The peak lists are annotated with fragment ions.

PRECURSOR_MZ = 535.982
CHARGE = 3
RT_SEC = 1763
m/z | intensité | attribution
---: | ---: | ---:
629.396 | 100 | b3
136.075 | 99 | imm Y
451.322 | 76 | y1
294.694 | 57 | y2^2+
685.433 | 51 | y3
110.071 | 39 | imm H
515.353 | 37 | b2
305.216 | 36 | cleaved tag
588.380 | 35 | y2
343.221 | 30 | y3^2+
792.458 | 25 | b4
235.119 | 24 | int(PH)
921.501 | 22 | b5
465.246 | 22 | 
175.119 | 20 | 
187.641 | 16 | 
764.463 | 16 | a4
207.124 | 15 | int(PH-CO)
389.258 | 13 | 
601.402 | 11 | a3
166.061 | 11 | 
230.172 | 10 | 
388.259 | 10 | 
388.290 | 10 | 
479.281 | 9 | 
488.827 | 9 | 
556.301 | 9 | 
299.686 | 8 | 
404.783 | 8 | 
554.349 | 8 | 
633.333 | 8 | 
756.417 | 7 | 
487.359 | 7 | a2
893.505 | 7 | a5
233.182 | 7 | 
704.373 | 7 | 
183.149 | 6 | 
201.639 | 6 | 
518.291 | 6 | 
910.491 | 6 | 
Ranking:
* [+304.2071]-PLNYEPHK[+304.2071] [near certain, 99%]
Modifications: a TMTpro tag on the N-terminus and a TMTpro tag on K8
Theoretical neutral mass: 1604.9172 Da
Share of listed intensity explained: 76%
Bonds covered: 6 of 7
Precursor neutral mass: 1604.924 Da
Residues the ladder does not order: P1-L2

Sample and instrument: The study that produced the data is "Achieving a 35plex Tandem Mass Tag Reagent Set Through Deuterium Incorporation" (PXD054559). Sample from Homo sapiens. The proteins underwent trypsin digestion. Precursors were fragmented using HCD.